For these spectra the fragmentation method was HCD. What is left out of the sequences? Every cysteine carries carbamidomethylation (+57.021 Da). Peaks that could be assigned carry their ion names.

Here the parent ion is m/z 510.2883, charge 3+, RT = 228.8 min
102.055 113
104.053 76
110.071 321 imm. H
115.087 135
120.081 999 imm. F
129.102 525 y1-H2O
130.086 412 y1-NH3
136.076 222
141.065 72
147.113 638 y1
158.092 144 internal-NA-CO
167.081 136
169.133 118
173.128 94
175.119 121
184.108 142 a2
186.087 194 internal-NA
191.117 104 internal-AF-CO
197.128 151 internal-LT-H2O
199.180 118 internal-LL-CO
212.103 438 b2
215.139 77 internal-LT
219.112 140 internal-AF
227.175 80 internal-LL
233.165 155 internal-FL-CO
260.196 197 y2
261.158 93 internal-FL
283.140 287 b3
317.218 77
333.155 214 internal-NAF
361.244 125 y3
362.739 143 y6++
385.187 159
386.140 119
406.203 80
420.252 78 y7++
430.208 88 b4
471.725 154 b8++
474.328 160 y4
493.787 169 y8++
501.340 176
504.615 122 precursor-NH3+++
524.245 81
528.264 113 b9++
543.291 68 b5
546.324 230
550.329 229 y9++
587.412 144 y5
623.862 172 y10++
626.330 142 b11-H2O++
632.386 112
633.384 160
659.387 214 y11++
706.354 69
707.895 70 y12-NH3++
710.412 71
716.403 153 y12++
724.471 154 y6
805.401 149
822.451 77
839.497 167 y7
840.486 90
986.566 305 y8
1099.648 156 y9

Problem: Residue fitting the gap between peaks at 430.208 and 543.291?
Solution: They sit 113.083 apart, and that matches leucine or isoleucine (L/I) (residue mass 113.084).

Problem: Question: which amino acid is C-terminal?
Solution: Lysine, K.

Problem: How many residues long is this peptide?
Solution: It contains 13 residues.

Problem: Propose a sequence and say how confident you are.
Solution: PNAFLFDHLLTLK 99%

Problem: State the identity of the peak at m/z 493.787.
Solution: The peak at m/z 493.787 is the ion y8++, which here means the last 8 residues (FDHLLTLK), charge 2+.